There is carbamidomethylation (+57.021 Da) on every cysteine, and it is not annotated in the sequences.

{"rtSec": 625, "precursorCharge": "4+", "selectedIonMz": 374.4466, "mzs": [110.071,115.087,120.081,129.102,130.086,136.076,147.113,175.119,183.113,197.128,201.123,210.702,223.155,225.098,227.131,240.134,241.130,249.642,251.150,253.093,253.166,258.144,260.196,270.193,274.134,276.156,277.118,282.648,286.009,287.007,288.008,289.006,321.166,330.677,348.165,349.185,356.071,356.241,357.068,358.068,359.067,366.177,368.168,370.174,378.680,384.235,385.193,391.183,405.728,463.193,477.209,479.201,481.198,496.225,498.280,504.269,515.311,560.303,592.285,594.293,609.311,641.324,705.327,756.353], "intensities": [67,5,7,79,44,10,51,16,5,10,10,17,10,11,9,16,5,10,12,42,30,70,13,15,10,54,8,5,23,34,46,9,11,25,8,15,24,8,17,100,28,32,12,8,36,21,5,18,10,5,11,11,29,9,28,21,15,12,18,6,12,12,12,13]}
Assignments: 110.071 -> H immonium, 129.102 -> y1-H2O, 130.086 -> y1-NH3, 147.113 -> y1, 241.130 -> b4-NH3++, 249.642 -> b4++, 253.166 -> b2-NH3, 258.144 -> y2-H2O, 270.193 -> b2, 276.156 -> y2, 321.166 -> y5++, 356.241 -> a3, 366.177 -> int(IDH), 378.680 -> y6++, 384.235 -> b3, 385.193 -> int(RNN), 391.183 -> y3, 498.280 -> b4, 504.269 -> y4, 609.311 -> b5-NH3, 641.324 -> y5, 756.353 -> y6
Rank 1: LRNNQIDHIDEK
Probability: 99%
Mods: none
Elemental formula: C62H103N21O22
Monoisotopic mass: 1493.7587 Da
Matched intensity: 48%
Bonds covered: 9 of 11
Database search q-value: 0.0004
From protein: Lumican (LUM, P51884)
Protein positions: 73-84
Organism: Homo sapiens
Order taken from the database: L1-R2, Q5-I6

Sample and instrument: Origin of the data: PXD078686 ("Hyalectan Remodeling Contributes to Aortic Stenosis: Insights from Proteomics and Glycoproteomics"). The biological material was derived from Homo sapiens. Sample conditions: material: aortic valve leaflet; extract: 4 M guanidine hydrochloride extract (core matrisome), deglycosylated. Enzyme used for proteolysis: trypsin. Precursors were fragmented using HCD; instrument: Q Exactive HF.